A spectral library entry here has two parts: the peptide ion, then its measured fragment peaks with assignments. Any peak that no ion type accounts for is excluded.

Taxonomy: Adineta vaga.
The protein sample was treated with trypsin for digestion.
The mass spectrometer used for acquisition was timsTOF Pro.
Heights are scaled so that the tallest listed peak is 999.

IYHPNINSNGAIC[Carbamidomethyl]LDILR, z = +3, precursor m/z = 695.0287
m/z 389.150 intensidad 36 (internal-C[Carbamidomethyl]LD) | m/z 395.222 intensidad 84 (y6++) | m/z 401.289 intensidad 87 (y3) | m/z 414.215 intensidad 113 (b3) | m/z 451.762 intensidad 57 (y7++) |
m/z 502.234 intensidad 32 (internal-IC[Carbamidomethyl]LD) | m/z 515.789 intensidad 38 (y9++) | m/z 516.316 intensidad 281 (y4) | m/z 518.741 intensidad 29 (b9-NH3++) | m/z 527.260 intensidad 29 (b9++) |
m/z 546.765 intensidad 41 (b10-H2O++) | m/z 547.261 intensidad 70 (b10-NH3++) | m/z 555.771 intensidad 300 (b10++) | m/z 582.282 intensidad 56 (b11-H2O++) | m/z 582.782 intensidad 85 (b11-NH3++) |
m/z 591.292 intensidad 118 (b11++) | m/z 625.312 intensidad 90 (b5) | m/z 629.399 intensidad 489 (y5) | m/z 647.832 intensidad 25 (b12++) | m/z 689.031 intensidad 61 (prec-H2O+++) |
m/z 689.355 intensidad 54 (prec-NH3+++) | m/z 710.397 intensidad 38 (a6) | m/z 738.397 intensidad 105 (b6) | m/z 772.405 intensidad 20 (y6-NH3) | m/z 789.430 intensidad 999 (y6) |
m/z 826.939 intensidad 24 (y15-NH3++) | m/z 852.436 intensidad 86 (b7) | m/z 902.512 intensidad 475 (y7) | m/z 921.452 intensidad 31 (b8-H2O) | m/z 939.468 intensidad 69 (b8) |
m/z 973.549 intensidad 75 (y8) | m/z 1030.571 intensidad 103 (y9) | m/z 1053.513 intensidad 56 (b9) | m/z 1110.536 intensidad 52 (b10) | m/z 1111.537 intensidad 59 (b10 isotope) |
m/z 1164.536 intensidad 102 (b11-NH3) | m/z 1181.565 intensidad 179 (b11) | m/z 1294.669 intensidad 22 (b12)
Certainty: firm

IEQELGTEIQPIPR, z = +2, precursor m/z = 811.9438
m/z 243.136 intensidad 131 (b2) | m/z 258.110 intensidad 95 (internal-EQ) | m/z 272.170 intensidad 155 (y2) | m/z 371.194 intensidad 292 (b3) | m/z 472.238 intensidad 77 (a4) |
m/z 482.226 intensidad 100 (b4-H2O) | m/z 482.310 intensidad 747 (y4) | m/z 500.236 intensidad 586 (b4) | m/z 553.817 intensidad 65 (y10-NH3++) | m/z 585.326 intensidad 125 (a5) |
m/z 610.368 intensidad 555 (y5) | m/z 613.319 intensidad 234 (b5) | m/z 670.344 intensidad 149 (b6) | m/z 681.873 intensidad 233 (y12-H2O++) | m/z 682.376 intensidad 239 (y12-H2O++ isotope) |
m/z 690.878 intensidad 353 (y12++) | m/z 723.449 intensidad 470 (y6) | m/z 753.381 intensidad 102 (b7-H2O) | m/z 754.359 intensidad 82 (b7-NH3) | m/z 771.384 intensidad 166 (b7) |
m/z 802.933 intensidad 109 (prec-H2O++) | m/z 852.495 intensidad 354 (y7) | m/z 900.439 intensidad 162 (b8) | m/z 953.542 intensidad 335 (y8) | m/z 1010.562 intensidad 999 (y9) |
m/z 1013.511 intensidad 176 (b9) | m/z 1106.615 intensidad 66 (y10-NH3) | m/z 1123.648 intensidad 289 (y10) | m/z 1234.678 intensidad 64 (y11-H2O) | m/z 1252.690 intensidad 158 (y11)
Certainty: firm

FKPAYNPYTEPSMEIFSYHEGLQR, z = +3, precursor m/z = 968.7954
m/z 276.171 intensidad 280 (b2) | m/z 446.204 intensidad 284 (internal-PAYN) | m/z 473.280 intensidad 157 (y4) | m/z 486.242 intensidad 130 (y8-H2O++) | m/z 568.777 intensidad 265 (y9++) |
m/z 602.327 intensidad 226 (y5) | m/z 607.322 intensidad 229 (b5) | m/z 625.323 intensidad 101 (y10++) | m/z 704.342 intensidad 129 (b6-NH3) | m/z 721.365 intensidad 235 (b6) |
m/z 722.351 intensidad 154 (y6-NH3) | m/z 739.383 intensidad 621 (y6) | m/z 828.378 intensidad 108 (b14++) | m/z 847.406 intensidad 405 (y14++) | m/z 877.071 intensidad 679 (y22+++) |
m/z 885.414 intensidad 98 (y7-NH3) | m/z 902.447 intensidad 350 (y7) | m/z 962.443 intensidad 214 (y16++) | m/z 989.482 intensidad 551 (y8) | m/z 1092.507 intensidad 999 (y18++) |
m/z 1136.552 intensidad 284 (y9) | m/z 1149.527 intensidad 199 (y19++) | m/z 1150.027 intensidad 503 (y19++ isotope) | m/z 1231.051 intensidad 122 (y20++) | m/z 1249.632 intensidad 105 (y10) |
m/z 1315.107 intensidad 600 (y22++)
Certainty: firm

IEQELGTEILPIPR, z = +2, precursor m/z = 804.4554
m/z 272.172 intensidad 255 (y2) | m/z 371.194 intensidad 237 (b3) | m/z 385.255 intensidad 68 (y3) | m/z 472.240 intensidad 59 (a4) | m/z 482.225 intensidad 69 (b4-H2O) |
m/z 482.310 intensidad 810 (y4) | m/z 483.208 intensidad 67 (b4-NH3) | m/z 500.237 intensidad 519 (b4) | m/z 585.321 intensidad 125 (a5) | m/z 595.394 intensidad 367 (y5) |
m/z 613.320 intensidad 268 (b5) | m/z 670.339 intensidad 126 (b6) | m/z 674.386 intensidad 144 (y12-H2O++) | m/z 683.393 intensidad 157 (y12++) | m/z 708.476 intensidad 249 (y6) |
m/z 754.362 intensidad 54 (b7-NH3) | m/z 771.388 intensidad 58 (b7) | m/z 795.452 intensidad 74 (prec-H2O++) | m/z 795.945 intensidad 86 (prec-NH3++) | m/z 837.515 intensidad 226 (y7) |
m/z 883.415 intensidad 69 (b8-NH3) | m/z 900.433 intensidad 151 (b8) | m/z 938.568 intensidad 313 (y8) | m/z 977.577 intensidad 67 (y9-H2O) | m/z 995.508 intensidad 77 (b9-H2O) |
m/z 995.588 intensidad 999 (y9) | m/z 1013.516 intensidad 76 (b9) | m/z 1014.523 intensidad 79 (b9 isotope) | m/z 1108.671 intensidad 367 (y10) | m/z 1237.713 intensidad 92 (y11) |
m/z 1238.716 intensidad 109 (y11 isotope)
Certainty: firm